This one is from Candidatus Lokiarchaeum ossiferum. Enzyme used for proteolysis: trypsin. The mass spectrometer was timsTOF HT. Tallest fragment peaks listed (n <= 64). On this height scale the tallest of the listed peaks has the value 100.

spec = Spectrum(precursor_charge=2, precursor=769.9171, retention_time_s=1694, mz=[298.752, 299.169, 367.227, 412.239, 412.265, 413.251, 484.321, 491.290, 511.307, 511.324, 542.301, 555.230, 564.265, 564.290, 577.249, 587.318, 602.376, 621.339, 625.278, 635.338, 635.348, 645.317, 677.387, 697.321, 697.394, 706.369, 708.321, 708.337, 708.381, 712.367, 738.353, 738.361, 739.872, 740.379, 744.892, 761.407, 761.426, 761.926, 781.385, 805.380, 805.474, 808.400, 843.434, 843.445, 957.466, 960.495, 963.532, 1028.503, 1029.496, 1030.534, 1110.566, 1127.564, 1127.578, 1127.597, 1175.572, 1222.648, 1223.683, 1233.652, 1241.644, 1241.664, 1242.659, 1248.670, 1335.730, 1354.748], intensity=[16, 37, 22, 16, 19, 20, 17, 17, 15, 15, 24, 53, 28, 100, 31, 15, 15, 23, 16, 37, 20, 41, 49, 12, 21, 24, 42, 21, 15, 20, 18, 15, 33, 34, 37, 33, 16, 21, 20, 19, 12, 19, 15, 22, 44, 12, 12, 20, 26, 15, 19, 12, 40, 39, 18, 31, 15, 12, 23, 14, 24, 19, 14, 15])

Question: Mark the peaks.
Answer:
491.290	y5
635.338	y7 +GS
706.369	y8 +A
843.434	y9 +H
957.466	y10 +N
1028.503	y11 +A
1127.578	y12 +V
564.290	y12++
677.387	y14++ +LI
299.169	b3 +ANL
511.324	b5 +IV
1248.670	b13
1110.566	y12-NH3
1222.648	y13-H2O
1335.730	y14-H2O
1030.534	b11-H2O
761.407	prec-NH3++

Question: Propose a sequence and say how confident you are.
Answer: ANLIVANHAGSSISGK
Probability correct: 0.99

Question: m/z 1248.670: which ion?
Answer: What appears at m/z 1248.670 is b13, namely the first 13 residues (ANLIVANHAGSSI), charge 1+.

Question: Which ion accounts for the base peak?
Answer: The signal at m/z 564.290 corresponds to y12++, namely the last 12 residues (VANHAGSSISGK), charge 2+.

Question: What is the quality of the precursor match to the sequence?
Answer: From the calculated m/z, 769.9179, an error of -1.0 ppm follows.